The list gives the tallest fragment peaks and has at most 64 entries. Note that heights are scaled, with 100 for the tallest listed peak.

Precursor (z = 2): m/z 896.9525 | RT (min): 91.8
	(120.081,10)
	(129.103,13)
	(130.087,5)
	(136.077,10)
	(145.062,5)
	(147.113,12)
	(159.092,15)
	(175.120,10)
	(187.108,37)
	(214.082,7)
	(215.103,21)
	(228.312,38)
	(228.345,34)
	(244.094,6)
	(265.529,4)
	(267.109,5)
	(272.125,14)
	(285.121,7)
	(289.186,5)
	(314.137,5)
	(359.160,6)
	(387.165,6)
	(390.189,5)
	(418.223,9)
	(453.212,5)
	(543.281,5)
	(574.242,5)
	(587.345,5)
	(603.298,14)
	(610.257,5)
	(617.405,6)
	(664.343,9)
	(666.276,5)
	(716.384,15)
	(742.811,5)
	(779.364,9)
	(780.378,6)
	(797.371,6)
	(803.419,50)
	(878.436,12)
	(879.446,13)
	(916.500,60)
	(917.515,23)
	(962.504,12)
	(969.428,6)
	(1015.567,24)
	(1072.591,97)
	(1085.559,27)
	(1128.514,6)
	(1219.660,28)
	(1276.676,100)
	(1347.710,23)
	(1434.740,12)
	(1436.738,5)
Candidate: DVGSSAGFGVLSLNAGWR
Reliability: secure
PTMs: none
Calculated monoisotopic mass: 1791.8904 Da
Precursor error: +0.0 ppm
Explained intensity: 63%
Bonds covered: 14 of 17
Observed mass: 1791.890 Da
Assigned peaks:
	(120.081,10) (Imm-F)
	(129.103,13) (n/a)
	(130.087,5) (n/a)
	(136.077,10) (n/a)
	(145.062,5) (internal GS)
	(147.113,12) (n/a)
	(159.092,15) (Imm-W)
	(175.120,10) (y1)
	(187.108,37) (a2)
	(214.082,7) (n/a)
	(215.103,21) (b2)
	(228.312,38) (n/a)
	(228.345,34) (n/a)
	(244.094,6) (n/a)
	(265.529,4) (n/a)
	(267.109,5) (n/a)
	(272.125,14) (b3)
	(285.121,7) (n/a)
	(289.186,5) (n/a)
	(314.137,5) (n/a)
	(359.160,6) (b4)
	(387.165,6) (n/a)
	(390.189,5) (n/a)
	(418.223,9) (y3)
	(453.212,5) (n/a)
	(543.281,5) (n/a)
	(574.242,5) (b7)
	(587.345,5) (n/a)
	(603.298,14) (y5)
	(610.257,5) (n/a)
	(617.405,6) (n/a)
	(664.343,9) (n/a)
	(666.276,5) (n/a)
	(716.384,15) (y6)
	(742.811,5) (n/a)
	(779.364,9) (n/a)
	(780.378,6) (n/a)
	(797.371,6) (n/a)
	(803.419,50) (y7)
	(878.436,12) (n/a)
	(879.446,13) (n/a)
	(916.500,60) (y8)
	(917.515,23) (n/a)
	(962.504,12) (n/a)
	(969.428,6) (n/a)
	(1015.567,24) (y9)
	(1072.591,97) (y10)
	(1085.559,27) (n/a)
	(1128.514,6) (n/a)
	(1219.660,28) (y11)
	(1276.676,100) (y12)
	(1347.710,23) (y13)
	(1434.740,12) (y14)
	(1436.738,5) (n/a)

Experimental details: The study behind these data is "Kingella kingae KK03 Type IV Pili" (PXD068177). The sample originates from Kingella kingae PYKK081. The protease used was trypsin. The instrument used was Orbitrap Exploris 480.